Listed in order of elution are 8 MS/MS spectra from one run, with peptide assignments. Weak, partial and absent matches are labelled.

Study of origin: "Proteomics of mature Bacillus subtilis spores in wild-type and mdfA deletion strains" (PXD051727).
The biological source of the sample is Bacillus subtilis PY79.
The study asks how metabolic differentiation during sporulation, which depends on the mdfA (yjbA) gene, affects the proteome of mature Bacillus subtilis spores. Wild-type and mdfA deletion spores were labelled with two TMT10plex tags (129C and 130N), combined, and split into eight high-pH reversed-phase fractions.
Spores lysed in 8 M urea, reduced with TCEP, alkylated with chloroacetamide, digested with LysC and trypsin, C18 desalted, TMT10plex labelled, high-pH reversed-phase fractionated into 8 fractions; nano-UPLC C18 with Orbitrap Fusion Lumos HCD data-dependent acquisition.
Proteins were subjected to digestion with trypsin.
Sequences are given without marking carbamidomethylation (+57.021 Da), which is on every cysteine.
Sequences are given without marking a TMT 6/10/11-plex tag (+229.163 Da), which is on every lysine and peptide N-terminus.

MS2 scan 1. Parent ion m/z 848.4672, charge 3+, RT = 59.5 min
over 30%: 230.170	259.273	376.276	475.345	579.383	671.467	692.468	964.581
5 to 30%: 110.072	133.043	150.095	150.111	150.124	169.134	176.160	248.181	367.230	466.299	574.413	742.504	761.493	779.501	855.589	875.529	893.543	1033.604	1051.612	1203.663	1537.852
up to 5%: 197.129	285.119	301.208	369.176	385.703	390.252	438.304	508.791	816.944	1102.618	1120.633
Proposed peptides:
* HVIISNASCTTNCLAPVVK via the M+1 peak	probable, 95%
Fragment matches:
* 376.276 = y1
* 475.345 = y2
* 574.413 = y3
* 671.467 = y4
* 742.504 = y5
* 855.589 = y6
* 367.230 = b1
* 466.299 = b2
* 579.383 = b3
* 692.468 = b4
* 779.501 = b5
* 390.252 = b5++
* 893.543 = b6
* 964.581 = b7
* 1051.612 = b8
* 761.493 = b5-H2O
* 875.529 = b6-H2O
* 1033.604 = b8-H2O
* 438.304 = a2
* 169.134 = int. PV-CO
* 197.129 = int. PV
* 110.072 = imm(H)
* 133.043 = imm(C(cam))
* 230.170 = whole tag

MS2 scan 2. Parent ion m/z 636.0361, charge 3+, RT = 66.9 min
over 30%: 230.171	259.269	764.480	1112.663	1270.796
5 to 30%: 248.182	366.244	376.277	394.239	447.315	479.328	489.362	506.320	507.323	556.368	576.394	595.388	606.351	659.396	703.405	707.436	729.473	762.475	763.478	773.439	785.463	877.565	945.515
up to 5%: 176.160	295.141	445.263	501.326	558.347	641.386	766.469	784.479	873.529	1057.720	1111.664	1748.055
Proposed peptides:
* QSITNPNTIMSIK via the M+1 peak	secure, 98%
Fragment matches:
* 376.277 = y1
* 489.362 = y2
* 576.394 = y3
* 707.436 = y4
* 445.263 = b2
* 558.347 = b3
* 659.396 = b4
* 773.439 = b5
* 641.386 = b4-H2O
* 230.171 = whole tag

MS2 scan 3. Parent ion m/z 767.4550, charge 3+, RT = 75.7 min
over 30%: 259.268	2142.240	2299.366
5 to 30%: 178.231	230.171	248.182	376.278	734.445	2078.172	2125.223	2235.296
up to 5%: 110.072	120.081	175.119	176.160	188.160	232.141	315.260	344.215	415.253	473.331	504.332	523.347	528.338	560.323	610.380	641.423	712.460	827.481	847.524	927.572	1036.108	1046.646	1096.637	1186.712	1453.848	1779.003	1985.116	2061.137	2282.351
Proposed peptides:
* NAIIATGSRPIELPNFK via the M+1 peak	probable, 90%
Fragment matches:
* 376.278 = y1
* 523.347 = y2
* 734.445 = y4
* 847.524 = y5
* 1186.712 = y8
* 344.215 = b1
* 415.253 = b2
* 528.338 = b3
* 641.423 = b4
* 712.460 = b5
* 1096.637 = b9-NH3
* 2299.366 = prec
* 120.081 = imm(F)
* 230.171 = whole tag

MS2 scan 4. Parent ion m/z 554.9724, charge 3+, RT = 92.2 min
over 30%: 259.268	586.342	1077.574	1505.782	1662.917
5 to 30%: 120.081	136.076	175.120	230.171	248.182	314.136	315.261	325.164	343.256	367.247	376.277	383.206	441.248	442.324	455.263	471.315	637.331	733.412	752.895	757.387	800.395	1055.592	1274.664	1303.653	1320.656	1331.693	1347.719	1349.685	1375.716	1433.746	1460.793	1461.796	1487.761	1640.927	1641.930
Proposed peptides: no peptide assigned

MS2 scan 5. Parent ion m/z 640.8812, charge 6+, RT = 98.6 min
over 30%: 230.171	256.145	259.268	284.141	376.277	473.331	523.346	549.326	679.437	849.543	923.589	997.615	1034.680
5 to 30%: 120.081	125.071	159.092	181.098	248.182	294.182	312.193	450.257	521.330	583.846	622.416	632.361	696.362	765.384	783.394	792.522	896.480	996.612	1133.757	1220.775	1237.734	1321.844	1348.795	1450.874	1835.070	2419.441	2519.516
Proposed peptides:
* YGVM(ox)SIPTLLVLKDGEVVETSVGFKPK via the M+1 peak	secure, 99%
Fragment matches:
* 376.277 = y1
* 473.331 = y2
* 1034.680 = y5
* 1133.757 = y6
* 1220.775 = y7
* 1450.874 = y9
* 1835.070 = y13
* 2519.516 = y17
* 450.257 = b2
* 549.326 = b3
* 696.362 = b4
* 783.394 = b5
* 896.480 = b6
* 632.361 = b4-CH4SO
* 765.384 = b5-H2O
* 521.330 = a3
* 294.182 = int. IPT-H2O
* 312.193 = int. IPT
* 120.081 = imm(F)
* 230.171 = whole tag

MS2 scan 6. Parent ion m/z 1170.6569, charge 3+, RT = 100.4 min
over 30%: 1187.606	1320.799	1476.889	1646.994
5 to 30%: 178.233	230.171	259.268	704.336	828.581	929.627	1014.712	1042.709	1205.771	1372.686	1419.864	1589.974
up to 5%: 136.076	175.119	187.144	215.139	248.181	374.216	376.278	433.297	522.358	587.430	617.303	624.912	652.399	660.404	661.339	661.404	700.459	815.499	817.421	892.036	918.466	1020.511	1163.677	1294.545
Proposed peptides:
* KLQTLYDVGLGYITLGQPATTLSGGEAQR via the M+1 peak	secure, 99%
Fragment matches:
* 175.119 = y1
* 374.216 = y3
* 617.303 = y6
* 704.336 = y7
* 817.421 = y8
* 918.466 = y9
* 1187.606 = y12
* 1372.686 = y14
* 587.430 = b1
* 828.581 = b3
* 929.627 = b4
* 1042.709 = b5
* 1205.771 = b6
* 1320.799 = b7
* 1419.864 = b8
* 1476.889 = b9
* 1589.974 = b10
* 1646.994 = b11
* 1014.712 = a5
* 187.144 = int. TL-CO
* 215.139 = int. TL
* 136.076 = imm(Y)
* 230.171 = whole tag

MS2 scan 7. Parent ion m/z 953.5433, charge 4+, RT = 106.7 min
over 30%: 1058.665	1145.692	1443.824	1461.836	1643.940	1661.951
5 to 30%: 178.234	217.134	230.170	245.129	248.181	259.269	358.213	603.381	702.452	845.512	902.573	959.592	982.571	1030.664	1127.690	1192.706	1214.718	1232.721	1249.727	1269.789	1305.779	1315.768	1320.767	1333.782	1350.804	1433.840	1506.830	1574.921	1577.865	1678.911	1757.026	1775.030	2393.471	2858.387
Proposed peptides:
* KDLSGVSSTQISLPFITAGEAGPLHLELTLTR via the M+1 peak	secure, 99%
Fragment matches:
* 603.381 = y5
* 845.512 = y7
* 982.571 = y8
* 1192.706 = y10
* 1249.727 = y11
* 1320.767 = y12
* 1506.830 = y14
* 1577.865 = y15
* 1678.911 = y16
* 702.452 = b2
* 902.573 = b4
* 959.592 = b5
* 1058.665 = b6
* 1145.692 = b7
* 1232.721 = b8
* 1333.782 = b9
* 1461.836 = b10
* 1574.921 = b11
* 1661.951 = b12
* 1775.030 = b13
* 1127.690 = b7-H2O
* 1214.718 = b8-H2O
* 1315.768 = b9-H2O
* 1443.824 = b10-H2O
* 1643.940 = b12-H2O
* 1757.026 = b13-H2O
* 1030.664 = a6
* 1305.779 = a9
* 1433.840 = a10
* 217.134 = int. PF-CO
* 245.129 = int. PF
* 358.213 = int. LPF
* 230.170 = whole tag

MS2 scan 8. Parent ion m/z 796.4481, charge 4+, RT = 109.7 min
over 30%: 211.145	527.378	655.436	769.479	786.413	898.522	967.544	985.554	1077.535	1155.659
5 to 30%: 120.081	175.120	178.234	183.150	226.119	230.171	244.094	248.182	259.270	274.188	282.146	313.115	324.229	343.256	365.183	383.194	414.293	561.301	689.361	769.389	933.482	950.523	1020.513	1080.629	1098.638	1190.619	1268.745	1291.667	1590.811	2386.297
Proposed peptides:
* LALQNESLGLPLLPTTTIGSFPQSAEVR via the M+1 peak	secure, 99%
Fragment matches:
* 175.120 = y1
* 274.188 = y2
* 561.301 = y5
* 689.361 = y6
* 786.413 = y7
* 933.482 = y8
* 1020.513 = y9
* 1077.535 = y10
* 1190.619 = y11
* 1291.667 = y12
* 1590.811 = y15
* 343.256 = b1
* 414.293 = b2
* 527.378 = b3
* 655.436 = b4
* 769.479 = b5
* 898.522 = b6
* 985.554 = b7
* 1098.638 = b8
* 1155.659 = b9
* 1268.745 = b10
* 769.389 = y7-NH3
* 967.544 = b7-H2O
* 1080.629 = b8-H2O
* 183.150 = int. LP-CO
* 211.145 = int. LP
* 226.119 = int. PQ
* 244.094 = int. NE
* 324.229 = int. LPL
* 120.081 = imm(F)
* 230.171 = whole tag